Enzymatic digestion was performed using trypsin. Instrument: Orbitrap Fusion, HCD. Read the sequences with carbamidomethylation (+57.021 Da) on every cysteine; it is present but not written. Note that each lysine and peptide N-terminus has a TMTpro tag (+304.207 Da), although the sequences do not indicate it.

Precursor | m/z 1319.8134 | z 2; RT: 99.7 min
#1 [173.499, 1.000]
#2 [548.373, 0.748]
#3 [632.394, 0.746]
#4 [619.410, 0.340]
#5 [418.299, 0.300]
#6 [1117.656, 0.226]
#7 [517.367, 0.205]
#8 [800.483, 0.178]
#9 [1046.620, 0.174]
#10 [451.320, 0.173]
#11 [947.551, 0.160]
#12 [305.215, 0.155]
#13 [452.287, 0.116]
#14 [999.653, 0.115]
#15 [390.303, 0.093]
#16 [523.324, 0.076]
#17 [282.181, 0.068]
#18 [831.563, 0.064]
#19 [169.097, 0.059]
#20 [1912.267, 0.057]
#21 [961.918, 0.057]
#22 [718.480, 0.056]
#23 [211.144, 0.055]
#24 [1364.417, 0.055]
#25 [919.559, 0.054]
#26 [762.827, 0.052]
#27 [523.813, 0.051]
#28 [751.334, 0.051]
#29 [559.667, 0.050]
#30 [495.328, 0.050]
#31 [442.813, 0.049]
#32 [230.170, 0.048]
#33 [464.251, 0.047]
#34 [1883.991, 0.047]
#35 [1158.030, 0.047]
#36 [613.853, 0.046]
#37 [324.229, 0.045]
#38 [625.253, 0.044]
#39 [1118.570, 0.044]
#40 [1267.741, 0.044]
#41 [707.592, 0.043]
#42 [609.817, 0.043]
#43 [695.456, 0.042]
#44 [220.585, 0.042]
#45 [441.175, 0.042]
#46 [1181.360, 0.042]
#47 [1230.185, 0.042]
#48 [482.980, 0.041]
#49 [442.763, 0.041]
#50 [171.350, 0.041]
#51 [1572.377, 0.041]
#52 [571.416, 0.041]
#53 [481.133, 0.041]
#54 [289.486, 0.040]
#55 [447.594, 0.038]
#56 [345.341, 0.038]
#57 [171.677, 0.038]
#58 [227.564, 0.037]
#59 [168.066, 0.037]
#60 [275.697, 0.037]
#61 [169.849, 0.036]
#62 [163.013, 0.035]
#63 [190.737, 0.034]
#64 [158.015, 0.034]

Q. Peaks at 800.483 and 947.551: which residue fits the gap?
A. Gap of 147.068 observed, consistent with residue mass 147.068 for phenylalanine (F).

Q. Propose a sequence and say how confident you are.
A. LVDPAFVAPLLQAPALVAPK
Confidence in the match: near certain, 99%

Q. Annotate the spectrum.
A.
ion	m/z
y1	451.320
y2	548.373
y3	619.410
y4	718.480
y5	831.563
y7	999.653
b1	418.299
b2	517.367
b3	632.394
b5	800.483
b6	947.551
b7	1046.620
b8	1117.656
a1	390.303
a6	919.559
internal PA	169.097
internal PL	211.144
internal APL	282.181
internal PLL	324.229
internal PLLQ	452.287
internal PLLQA	523.324
tag ion	305.215